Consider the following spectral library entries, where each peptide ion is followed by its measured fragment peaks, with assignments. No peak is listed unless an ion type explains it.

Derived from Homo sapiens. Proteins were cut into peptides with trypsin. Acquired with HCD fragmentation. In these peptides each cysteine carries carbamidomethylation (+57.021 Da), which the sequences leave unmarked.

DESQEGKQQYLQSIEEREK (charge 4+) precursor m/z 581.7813
mz:101.071 ab:10 Imm-Q
mz:102.055 ab:49 Imm-E
mz:129.102 ab:63 y1-H2O
mz:130.087 ab:22 y1-NH3
mz:136.076 ab:61 Imm-Y
mz:147.112 ab:41 y1
mz:217.082 ab:100 a2
mz:245.076 ab:52 b2
mz:402.219 ab:9 y6++
mz:501.249 ab:9 y8-NH3++
mz:509.763 ab:9 y8++
mz:561.299 ab:8 y4
mz:647.830 ab:8 y10++
mz:690.341 ab:22 y5
mz:694.011 ab:26 y17+++
mz:775.894 ab:9 y12++
mz:803.426 ab:11 y6
mz:890.460 ab:47 y7
mz:1018.513 ab:10 y8
mz:1131.600 ab:7 y9
Reliability: 99%

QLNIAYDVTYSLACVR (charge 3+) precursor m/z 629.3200
mz:101.072 ab:7 a1
mz:136.076 ab:100 Imm-Y
mz:158.092 ab:6 y1-NH3
mz:173.129 ab:15 int(VT-CO)
mz:175.119 ab:34 y1
mz:183.113 ab:7 int(VT-H2O)
mz:200.141 ab:13 int(LN-CO)
mz:201.124 ab:11 int(VT)
mz:214.155 ab:10 a2
mz:225.124 ab:7 b2-NH3
mz:228.135 ab:12 int(LN)
mz:232.076 ab:5 int(AC)
mz:242.150 ab:12 b2
mz:257.161 ab:6 y2-NH3
mz:274.188 ab:6 y2
mz:279.098 ab:10 int(YD)
mz:299.172 ab:6 int(NIA)
mz:338.184 ab:6 b3-H2O
mz:339.166 ab:18 b3-NH3
mz:356.193 ab:9 b3
mz:417.193 ab:8 y3-NH3
mz:434.218 ab:16 y3
mz:452.252 ab:13 b4-NH3
mz:469.281 ab:8 b4
mz:505.256 ab:53 y4
mz:522.306 ab:7 b5-H2O
mz:523.292 ab:11 b5-NH3
mz:540.316 ab:9 b5
mz:618.340 ab:30 y5
mz:705.372 ab:62 y6
mz:800.395 ab:10 b7-H2O
mz:818.404 ab:11 b7
mz:868.435 ab:36 y7
mz:969.484 ab:21 y8
Reliability: 99%